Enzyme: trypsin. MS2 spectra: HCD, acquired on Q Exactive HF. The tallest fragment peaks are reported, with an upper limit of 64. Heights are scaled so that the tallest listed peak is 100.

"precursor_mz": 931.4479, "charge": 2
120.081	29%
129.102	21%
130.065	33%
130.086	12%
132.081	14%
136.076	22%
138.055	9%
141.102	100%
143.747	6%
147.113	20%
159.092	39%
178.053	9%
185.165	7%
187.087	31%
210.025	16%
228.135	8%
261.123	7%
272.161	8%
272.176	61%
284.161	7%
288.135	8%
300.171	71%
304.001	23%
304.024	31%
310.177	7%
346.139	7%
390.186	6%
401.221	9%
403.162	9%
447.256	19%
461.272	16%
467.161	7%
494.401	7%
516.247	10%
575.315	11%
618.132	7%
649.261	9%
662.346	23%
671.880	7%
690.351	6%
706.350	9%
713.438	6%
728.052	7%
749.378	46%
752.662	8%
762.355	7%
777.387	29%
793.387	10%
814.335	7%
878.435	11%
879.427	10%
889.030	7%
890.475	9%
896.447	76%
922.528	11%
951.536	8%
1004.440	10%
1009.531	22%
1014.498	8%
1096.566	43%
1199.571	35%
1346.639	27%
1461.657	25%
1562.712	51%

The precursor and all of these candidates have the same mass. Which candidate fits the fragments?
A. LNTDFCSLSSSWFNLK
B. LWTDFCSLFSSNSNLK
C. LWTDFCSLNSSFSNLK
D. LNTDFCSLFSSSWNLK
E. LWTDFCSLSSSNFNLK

Best fit: B
Series b and y, matched ions: 2 for A, 15 for B, 12 for C, 2 for D and 11 for E.

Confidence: secure, 99%
What each peak is: 120.081 [immonium F], 129.102 [y1-H2O], 130.086 [y1-NH3], 147.113 [y1], 159.092 [immonium W], 228.135 [int NL], 272.176 [a2], 288.135 [int WT], 300.171 [b2], 401.221 [b3], 403.162 [int WTD], 461.272 [y4], 467.161 [int TDFC], 516.247 [b4], 575.315 [y5], 662.346 [y6], 749.378 [y7], 878.435 [y8-H2O], 879.427 [y8-NH3], 896.447 [y8], 1009.531 [y9], 1096.566 [y10], 1199.571 [y11], 1346.639 [y12], 1461.657 [y13], 1562.712 [y14]